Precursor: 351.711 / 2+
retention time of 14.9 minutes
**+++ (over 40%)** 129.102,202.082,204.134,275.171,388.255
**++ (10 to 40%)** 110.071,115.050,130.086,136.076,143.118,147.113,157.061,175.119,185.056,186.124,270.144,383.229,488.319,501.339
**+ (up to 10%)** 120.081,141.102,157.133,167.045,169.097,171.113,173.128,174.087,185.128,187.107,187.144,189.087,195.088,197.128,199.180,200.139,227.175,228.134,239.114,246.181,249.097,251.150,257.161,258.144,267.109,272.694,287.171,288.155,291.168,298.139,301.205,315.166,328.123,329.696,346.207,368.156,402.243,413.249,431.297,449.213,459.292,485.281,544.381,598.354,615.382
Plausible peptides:
* SNIIAGK (secure)
Modified residues: none
Theoretical neutral mass: 701.4072 Da
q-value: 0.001
Species: Phaffia rhodozyma
Observed mass: 701.407 Da
Matched peaks:
275.17	y(3)
202.08	b(2)
204.13	y(2)
388.26	y(4)
129.10	y(1)-H2O
147.11	y(1)
501.34	y(5)
130.09	y(1)-NH3
185.06	b(2)-NH3
186.12	y(2)-H2O
199.18	int. II-CO
174.09	a(2)
257.16	y(3)-H2O
200.14	int. NI-CO
227.18	int. II
315.17	b(3)
258.14	y(3)-NH3
298.14	b(3)-NH3
187.11	y(2)-NH3
598.35	y(6)-NH3
615.38	y(6)
157.13	int. IA-CO
287.17	a(3)
228.13	int. NI
185.13	int. IA

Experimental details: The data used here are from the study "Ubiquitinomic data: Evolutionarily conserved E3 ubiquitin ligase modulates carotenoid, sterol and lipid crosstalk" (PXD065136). Source organism: Phaffia rhodozyma. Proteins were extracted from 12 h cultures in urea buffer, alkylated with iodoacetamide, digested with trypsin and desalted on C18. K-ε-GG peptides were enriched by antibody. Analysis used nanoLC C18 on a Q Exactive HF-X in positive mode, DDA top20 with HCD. Sample conditions: strain: CBS 6938; genotype: wild type; material: cells; time: 12 h culture; extract: K-ε-GG ubiquitin remnant peptide enrichment. Proteins were subjected to digestion with trypsin. Fragmentation by HCD; spectra measured on Q Exactive HF-X.